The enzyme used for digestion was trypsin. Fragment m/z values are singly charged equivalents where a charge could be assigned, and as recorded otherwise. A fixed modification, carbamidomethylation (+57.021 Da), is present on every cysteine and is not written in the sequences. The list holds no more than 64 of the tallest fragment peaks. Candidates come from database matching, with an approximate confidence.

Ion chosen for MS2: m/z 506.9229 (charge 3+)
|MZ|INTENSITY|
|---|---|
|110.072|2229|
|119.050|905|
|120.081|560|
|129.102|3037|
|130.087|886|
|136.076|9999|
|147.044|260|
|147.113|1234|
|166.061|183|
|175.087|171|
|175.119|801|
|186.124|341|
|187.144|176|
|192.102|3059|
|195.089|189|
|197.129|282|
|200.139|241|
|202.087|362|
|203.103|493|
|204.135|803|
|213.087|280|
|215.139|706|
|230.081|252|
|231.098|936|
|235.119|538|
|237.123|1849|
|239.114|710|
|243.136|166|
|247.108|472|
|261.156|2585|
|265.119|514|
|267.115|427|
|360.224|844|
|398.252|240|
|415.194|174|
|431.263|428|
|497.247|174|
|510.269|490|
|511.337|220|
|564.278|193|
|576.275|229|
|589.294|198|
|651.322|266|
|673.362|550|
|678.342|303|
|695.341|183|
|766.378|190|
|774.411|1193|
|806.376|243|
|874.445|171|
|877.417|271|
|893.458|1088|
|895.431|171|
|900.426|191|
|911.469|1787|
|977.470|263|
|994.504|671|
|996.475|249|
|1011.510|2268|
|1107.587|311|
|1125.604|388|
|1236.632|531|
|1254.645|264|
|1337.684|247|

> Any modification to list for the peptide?
No modifications to list.

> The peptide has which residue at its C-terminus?
K, lysine.

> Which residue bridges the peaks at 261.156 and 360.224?
The residue matching the gap of 99.068 is valine (V), residue mass 99.068.

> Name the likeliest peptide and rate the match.
YTELTHTNQAVGGK
Conf.: 0.99

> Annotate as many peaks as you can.
immonium Y 136.076 | y1-H2O 129.102 | y3 261.156 | immonium H 110.072 | a2 237.123 | y9 911.469 | y1 147.113 | y8 774.411 | y9-H2O 893.458 | internal-TE 231.098 | y1-NH3 130.087 | y4 360.224 | y2 204.135 | internal-TH 239.114 | internal-LT 215.139 | y10-H2O 994.504 | y7 673.362 | y12-H2O 1236.632 | b2 265.119 | internal-TE-CO 203.103 | b2-H2O 247.108 | y5 431.263 | y11 1125.604 | y2-H2O 186.124 | y11-H2O 1107.587 | internal-LT-H2O 197.129 | internal-TE-H2O 213.087 | y12 1254.645 | y13-H2O 1337.684 | internal-LT-CO 187.144 | internal-TNQA 415.194 | internal-EL 243.136

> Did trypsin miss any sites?
No.

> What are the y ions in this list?
y1, y2, y3, y4, y5, y7, y8, y9, y11 and y12.

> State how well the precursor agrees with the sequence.
Referenced to the computed m/z of 506.9231, the error is -0.4 ppm.